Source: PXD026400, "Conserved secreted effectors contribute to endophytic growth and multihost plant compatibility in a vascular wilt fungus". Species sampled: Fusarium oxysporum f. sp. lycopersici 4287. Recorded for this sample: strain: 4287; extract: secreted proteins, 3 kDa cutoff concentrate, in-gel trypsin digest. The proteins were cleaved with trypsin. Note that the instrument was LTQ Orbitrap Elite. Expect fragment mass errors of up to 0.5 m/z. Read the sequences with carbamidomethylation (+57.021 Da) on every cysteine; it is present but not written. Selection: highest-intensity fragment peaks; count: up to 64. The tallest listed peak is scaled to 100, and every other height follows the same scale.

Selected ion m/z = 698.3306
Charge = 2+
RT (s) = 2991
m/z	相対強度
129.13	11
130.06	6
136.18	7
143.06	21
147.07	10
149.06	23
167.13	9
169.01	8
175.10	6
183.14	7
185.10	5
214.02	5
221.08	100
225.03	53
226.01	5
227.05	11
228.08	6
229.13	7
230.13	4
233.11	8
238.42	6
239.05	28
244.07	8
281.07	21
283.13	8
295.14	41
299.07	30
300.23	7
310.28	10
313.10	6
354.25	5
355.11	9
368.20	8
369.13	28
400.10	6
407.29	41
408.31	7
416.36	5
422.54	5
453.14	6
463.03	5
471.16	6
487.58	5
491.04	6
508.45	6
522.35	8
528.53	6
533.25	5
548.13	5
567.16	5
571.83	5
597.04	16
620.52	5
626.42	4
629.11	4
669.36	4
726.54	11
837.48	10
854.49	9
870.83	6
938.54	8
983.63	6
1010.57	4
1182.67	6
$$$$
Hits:
1) AAAGDGVQGFDPYK, 99%
Modifications: none | Mass error: +0.0 ppm | Matched intensity: 22% | Cleavages seen: 10 of 13 | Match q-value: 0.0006
Fragment assignments: y1-18 at 129.13; imm(Y) at 136.18; b2 at 143.06; y1 at 147.07; y2 at 310.28; b5-18 at 368.20; y3 at 407.29; y3 iso1 at 408.31; y4 at 522.35; y5 at 669.36; y6 at 726.54; y7-17 at 837.48; y7 at 854.49; y9 at 1010.57; y11 at 1182.67